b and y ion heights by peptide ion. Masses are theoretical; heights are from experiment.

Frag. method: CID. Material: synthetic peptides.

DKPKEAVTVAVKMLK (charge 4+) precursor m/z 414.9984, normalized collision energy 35
147.113	10	y1
157.097	2	b4+++
171.095	4	b3++
173.782	1	y4+++
196.122	1	y3++
200.111	2	b5+++
206.805	1	y5+++
223.790	1	b6+++
230.484	4	y6+++
235.142	5	b4++
244.129	9	b2
260.170	6	y4++
260.197	6	y2
263.507	3	y7+++
290.496	4	b8+++
297.189	2	y8+++
299.663	1	b5++
309.704	2	y5++
323.519	1	b9+++
330.212	10	y9+++
335.182	4	b6++
341.182	4	b3
345.223	3	y6++
347.198	3	b10+++
353.891	3	y10+++
380.220	6	b11+++
384.716	10	b7++
391.237	19	y3
394.757	14	y7++
396.906	46	y11+++
435.240	4	b8++
439.604	5	y12+++
445.281	34	y8++
466.599	10	b13+++
469.277	7	b4
471.955	100	y13+++
484.774	17	b9++
494.815	24	y9++
504.294	10	b14+++
519.332	7	y4
520.293	9	b10++
530.333	33	y10++
594.855	12	y11++
598.320	2	b5
618.401	8	y5
669.357	1	b6
689.438	8	y6
699.395	4	b13++
707.429	1	y13++
768.425	1	b7
771.476	1	y14++
788.506	2	y7
869.473	1	b8
889.554	2	y8
968.541	1	b9
1039.578	1	b10
1138.647	1	b11

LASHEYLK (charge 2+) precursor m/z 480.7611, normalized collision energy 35
147.113	4	y1
185.128	11	b2
205.113	1	b4++
260.197	37	y2
272.160	2	b3
345.184	10	y5++
351.166	1	b6++
388.701	83	y6++
409.219	3	b4
423.260	10	y3
424.219	30	y7++
538.262	6	b5
552.303	11	y4
689.362	15	y5
701.325	100	b6
776.394	55	y6
814.409	27	b7
847.431	10	y7

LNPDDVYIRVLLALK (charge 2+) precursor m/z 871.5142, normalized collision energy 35
260.197	2	y2
325.187	1	b3
331.234	4	y3
440.214	1	b4
444.318	6	y4
463.331	1	y8++
543.783	1	b9++
555.241	2	b5
557.402	3	y5
593.317	5	b10++
594.397	11	y10++
649.859	7	b11++
651.911	24	y11++
654.309	3	b6
656.471	2	y6
706.401	5	b12++
709.424	2	y12++
741.919	7	b13++
757.951	100	y13++
798.461	3	b14++
812.572	8	y7
814.972	5	y14++
817.373	5	b7
925.656	4	y8
930.457	2	b8
1086.558	3	b9
1088.719	11	y9
1185.626	6	b10
1187.787	10	y10
1298.710	10	b11
1302.814	4	y11
1411.794	10	b12
1417.841	1	y12
1482.832	12	b13
1514.894	6	y13
1595.916	8	b14

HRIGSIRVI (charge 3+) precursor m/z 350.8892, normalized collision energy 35
132.102	10	y1
147.587	15	b2++
194.139	1	y3++
204.129	4	b3++
231.170	7	y2
232.640	17	b4++
250.681	4	y4++
276.156	13	b5++
294.167	25	b2
294.197	25	y5++
332.698	39	b6++
379.250	2	y7++
387.271	31	y3
407.251	1	b3
410.749	31	b7++
457.301	100	y8++
460.283	13	b8++
464.273	3	b4
500.355	24	y4
551.305	2	b5
587.388	16	y5
644.409	14	y6
664.389	2	b6
757.493	8	y7

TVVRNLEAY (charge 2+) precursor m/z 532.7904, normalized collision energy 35
182.081	32	y1
201.123	12	b2
228.650	2	b4++
253.118	37	y2
285.672	1	b5++
300.192	2	b3
342.214	1	b6++
382.161	6	y3
406.735	9	b7++
442.253	33	b8++
456.293	7	b4
482.267	1	y8++
495.245	1	y4
570.336	3	b5
609.288	3	y5
683.420	42	b6
765.389	9	y6
812.462	95	b7
864.457	49	y7
883.500	100	b8
963.526	1	y8

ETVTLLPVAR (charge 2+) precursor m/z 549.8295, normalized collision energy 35
175.119	1	y1
231.098	2	b2
246.156	2	y2
330.166	2	b3
334.726	1	y6++
345.224	1	y3
385.250	3	y7++
431.214	4	b4
434.784	4	y8++
442.277	100	y4
485.308	1	y9++
544.298	1	b5
555.361	30	y5
657.382	13	b6
668.445	17	y6
754.435	1	b7
769.493	22	y7
853.503	1	b8
868.561	6	y8
924.540	1	b9
969.609	1	y9